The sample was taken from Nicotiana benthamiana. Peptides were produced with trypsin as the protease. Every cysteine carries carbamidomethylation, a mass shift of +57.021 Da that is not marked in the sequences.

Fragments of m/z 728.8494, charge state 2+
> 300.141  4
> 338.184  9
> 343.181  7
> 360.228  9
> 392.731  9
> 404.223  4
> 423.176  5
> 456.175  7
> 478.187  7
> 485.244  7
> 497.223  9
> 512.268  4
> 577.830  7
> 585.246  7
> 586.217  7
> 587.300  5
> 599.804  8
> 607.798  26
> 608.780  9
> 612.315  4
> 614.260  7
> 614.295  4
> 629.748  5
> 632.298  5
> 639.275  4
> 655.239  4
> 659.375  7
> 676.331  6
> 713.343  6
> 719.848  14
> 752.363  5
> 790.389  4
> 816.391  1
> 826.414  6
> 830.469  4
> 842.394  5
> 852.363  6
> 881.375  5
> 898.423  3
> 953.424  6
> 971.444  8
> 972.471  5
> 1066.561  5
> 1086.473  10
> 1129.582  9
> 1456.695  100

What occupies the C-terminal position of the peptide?
Arginine, i.e. R.

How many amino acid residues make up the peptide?
11 residues.

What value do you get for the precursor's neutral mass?
1455.684 Da, calculated as (m/z − 1.00728) × 2.

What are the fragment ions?
parent (1456.695), y9^2 (607.798), parent-18^2 (719.848), y8 (1086.473), y2 (338.184), y7 (971.444), y3 (485.244), y7-18 (953.424), b8 (972.471), y6 (842.394), y4 (614.295)

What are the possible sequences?
ELKDEEVEFYR (99%)

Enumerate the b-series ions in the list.
b8.

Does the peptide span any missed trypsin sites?
The enzyme failed to cut after K3, giving a count of 1.

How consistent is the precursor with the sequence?
The error is -2.7 ppm, given a calculated m/z of 728.8514.

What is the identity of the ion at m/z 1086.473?
At m/z 1086.473 the ion is y8, which denotes the last 8 residues (DEEVEFYR), charge 1+.